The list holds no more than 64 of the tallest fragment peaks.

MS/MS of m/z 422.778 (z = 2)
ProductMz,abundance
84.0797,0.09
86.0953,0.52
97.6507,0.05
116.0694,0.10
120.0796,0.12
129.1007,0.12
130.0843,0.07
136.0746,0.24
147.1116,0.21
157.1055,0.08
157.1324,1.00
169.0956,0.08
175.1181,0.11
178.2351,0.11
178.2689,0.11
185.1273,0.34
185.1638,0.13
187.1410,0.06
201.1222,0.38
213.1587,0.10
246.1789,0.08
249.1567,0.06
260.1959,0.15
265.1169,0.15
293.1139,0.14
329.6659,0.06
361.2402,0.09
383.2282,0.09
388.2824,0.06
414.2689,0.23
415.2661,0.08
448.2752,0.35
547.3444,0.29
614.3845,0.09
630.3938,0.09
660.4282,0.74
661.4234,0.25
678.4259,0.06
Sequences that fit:
  AILVSTLK: very high, 99%
Mods: none | Theoretical neutral mass: 843.5430 Da | Matched intensity: 62% | Measured neutral mass: 843.541 Da | Residues the ladder does not order: A1-I2
Labelled peaks:
  157.1324 a2
  660.4282 y6
  86.0953 immonium L/I
  448.2752 y4
  185.1273 b2
  547.3444 y5
  414.2689 precursor-NH3++
  147.1116 y1
  260.1959 y2
  185.1638 LV-CO internal
  129.1007 y1-H2O
  213.1587 LV internal
  84.0797 immonium K-NH3
  361.2402 y3
  130.0843 y1-NH3

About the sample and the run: Proteins were cut into peptides with trypsin. Fragmentation: HCD.